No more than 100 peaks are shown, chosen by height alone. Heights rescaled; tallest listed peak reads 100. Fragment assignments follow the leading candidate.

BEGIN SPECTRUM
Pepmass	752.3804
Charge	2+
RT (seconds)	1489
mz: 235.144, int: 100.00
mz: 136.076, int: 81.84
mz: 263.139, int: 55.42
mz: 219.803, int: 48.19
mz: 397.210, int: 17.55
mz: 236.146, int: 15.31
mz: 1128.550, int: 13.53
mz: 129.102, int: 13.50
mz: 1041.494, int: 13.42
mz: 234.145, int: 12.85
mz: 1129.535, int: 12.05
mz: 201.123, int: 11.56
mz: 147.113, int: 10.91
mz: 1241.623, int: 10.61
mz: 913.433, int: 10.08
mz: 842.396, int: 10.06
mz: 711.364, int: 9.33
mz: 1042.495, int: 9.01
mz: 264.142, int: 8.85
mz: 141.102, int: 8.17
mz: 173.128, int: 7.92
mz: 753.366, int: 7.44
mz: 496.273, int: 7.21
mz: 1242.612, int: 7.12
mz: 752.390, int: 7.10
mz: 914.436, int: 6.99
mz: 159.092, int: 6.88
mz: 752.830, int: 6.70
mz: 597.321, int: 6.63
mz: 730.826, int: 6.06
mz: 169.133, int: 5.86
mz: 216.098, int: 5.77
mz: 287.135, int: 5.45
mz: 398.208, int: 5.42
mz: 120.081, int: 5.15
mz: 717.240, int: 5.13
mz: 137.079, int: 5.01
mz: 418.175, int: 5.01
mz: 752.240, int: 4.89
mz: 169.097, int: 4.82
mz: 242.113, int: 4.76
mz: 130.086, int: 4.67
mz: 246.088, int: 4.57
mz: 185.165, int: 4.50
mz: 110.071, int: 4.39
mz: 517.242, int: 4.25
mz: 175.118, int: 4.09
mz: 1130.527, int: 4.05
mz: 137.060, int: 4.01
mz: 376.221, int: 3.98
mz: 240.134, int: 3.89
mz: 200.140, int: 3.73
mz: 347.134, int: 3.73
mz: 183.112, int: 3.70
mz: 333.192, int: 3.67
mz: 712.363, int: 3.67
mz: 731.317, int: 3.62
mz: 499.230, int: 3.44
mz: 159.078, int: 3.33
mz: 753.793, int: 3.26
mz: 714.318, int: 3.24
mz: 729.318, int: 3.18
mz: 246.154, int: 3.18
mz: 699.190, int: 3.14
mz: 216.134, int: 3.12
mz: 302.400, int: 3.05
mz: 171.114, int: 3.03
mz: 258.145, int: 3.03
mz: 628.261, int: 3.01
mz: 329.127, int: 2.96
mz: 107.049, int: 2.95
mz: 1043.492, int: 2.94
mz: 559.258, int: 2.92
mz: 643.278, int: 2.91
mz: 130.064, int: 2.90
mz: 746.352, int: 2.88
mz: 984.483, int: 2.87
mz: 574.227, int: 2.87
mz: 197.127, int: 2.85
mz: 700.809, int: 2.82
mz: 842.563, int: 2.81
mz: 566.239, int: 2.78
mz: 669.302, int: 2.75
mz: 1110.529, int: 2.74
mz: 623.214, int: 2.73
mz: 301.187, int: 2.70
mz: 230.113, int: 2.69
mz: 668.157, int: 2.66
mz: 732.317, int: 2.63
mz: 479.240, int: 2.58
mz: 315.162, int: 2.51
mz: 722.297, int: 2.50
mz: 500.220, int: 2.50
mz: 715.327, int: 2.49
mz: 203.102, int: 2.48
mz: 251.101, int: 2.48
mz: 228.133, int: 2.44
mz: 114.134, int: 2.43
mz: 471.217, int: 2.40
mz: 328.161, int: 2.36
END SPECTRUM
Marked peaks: y1 +K at 147.113, y2 +S at 234.145, y3 +Y at 397.210, y4 +V at 496.273, y5 +T at 597.321, y6 +N at 711.364, y7 +M at 842.396, y8 +A at 913.433, y9 +A at 984.483, y10 +G at 1041.494, y11 +S at 1128.550, y12 +L at 1241.623, b2 +YV at 263.139, b3 +L at 376.221, y1-H2O at 129.102, y1-NH3 at 130.086, y2-H2O at 216.134, y4-NH3 at 479.240, y11-H2O at 1110.529, a2 at 235.144, internal LS-CO at 173.128, internal LS-H2O at 183.112, internal LS at 201.123, internal NT at 216.098, internal LSG-H2O at 240.134, internal MN at 246.088, internal YS at 251.101, internal LSG at 258.145, internal SGAA at 287.135, internal AMNT at 418.175, imm. Y at 136.076, imm. Y M+1 at 137.079, a2 M+1 at 236.146, b2 M+1 at 264.142, y6 M+1 at 712.363, y8 M+1 at 914.436, y10 M+1 at 1042.495, y10 M+2 at 1043.492
Rank 1: YVLSGAAMNTVYSK (high, 99%)
PTMs: none
Calculated mass: 1502.7439 Da
Mass error: +1.5 ppm
Intensity explained: 63%
Bond coverage: 12 of 13
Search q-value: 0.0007
Protein: Multifunctional protein URA2 (URA2, P07259)
Protein's organism: Saccharomyces cerevisiae
Termini: one end was not made by the enzyme

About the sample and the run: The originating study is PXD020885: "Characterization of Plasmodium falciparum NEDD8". The biological material was derived from Saccharomyces cerevisiae. Digestion of the proteins employed trypsin. Which instrument and fragmentation? Q Exactive HF and HCD.